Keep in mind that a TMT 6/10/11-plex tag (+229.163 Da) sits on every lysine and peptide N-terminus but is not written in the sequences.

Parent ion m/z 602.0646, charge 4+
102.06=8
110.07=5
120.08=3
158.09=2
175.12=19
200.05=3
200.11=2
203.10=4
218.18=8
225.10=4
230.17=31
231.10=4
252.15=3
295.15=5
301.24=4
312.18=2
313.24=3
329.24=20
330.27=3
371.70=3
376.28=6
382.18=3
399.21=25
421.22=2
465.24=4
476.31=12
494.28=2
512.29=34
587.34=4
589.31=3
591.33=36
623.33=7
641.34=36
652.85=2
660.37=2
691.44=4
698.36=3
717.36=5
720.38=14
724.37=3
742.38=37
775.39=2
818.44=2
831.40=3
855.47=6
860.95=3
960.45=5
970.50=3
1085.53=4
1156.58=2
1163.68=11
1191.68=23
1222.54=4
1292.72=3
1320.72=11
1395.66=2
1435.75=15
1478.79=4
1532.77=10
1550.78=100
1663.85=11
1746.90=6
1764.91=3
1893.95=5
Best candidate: VFDENKEDDLTELSHR
Conf.: 99%
Other candidates: none in contention
Formula: C98[13C]8H167N25[15N]2O36
Calculated monoisotopic mass: 2404.2276 Da
Error: +0.7 ppm
Matched intensity: 88%
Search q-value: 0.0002
Neutral mass: 2404.229 Da
Residues whose order the peaks leave open: N5-K6
Identified fragments: 175.12 = y1, 312.18 = y2, 399.21 = y3, 200.11 = y3 2+, 512.29 = y4, 641.34 = y5, 742.38 = y6, 371.70 = y6 2+, 855.47 = y7, 970.50 = y8, 1085.53 = y9, 329.24 = b1, 476.31 = b2, 591.33 = b3, 720.38 = b4, 1191.68 = b6, 1320.72 = b7, 1435.75 = b8, 1550.78 = b9, 1663.85 = b10, 1764.91 = b11, 1893.95 = b12, 158.09 = y1-NH3, 295.15 = y2-NH3, 382.18 = y3-NH3, 494.28 = y4-H2O, 623.33 = y5-H2O, 724.37 = y6-H2O, 587.34 = b6-H2O 2+, 1532.77 = b9-H2O, 1746.90 = b11-H2O, 301.24 = a1, 1163.68 = a6, 1292.72 = a7, 203.10 = int TE-CO, 225.10 = int SH, 231.10 = int TE, 717.36 = int KEDD, 102.06 = imm(E), 110.07 = imm(H), 120.08 = imm(F), 230.17 = intact tag

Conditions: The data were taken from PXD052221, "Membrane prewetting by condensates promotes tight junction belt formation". Sample organism: Canis lupus familiaris. The sample: strain: MDCK-II. Digestion was done with trypsin. Which instrument? Orbitrap Fusion Lumos.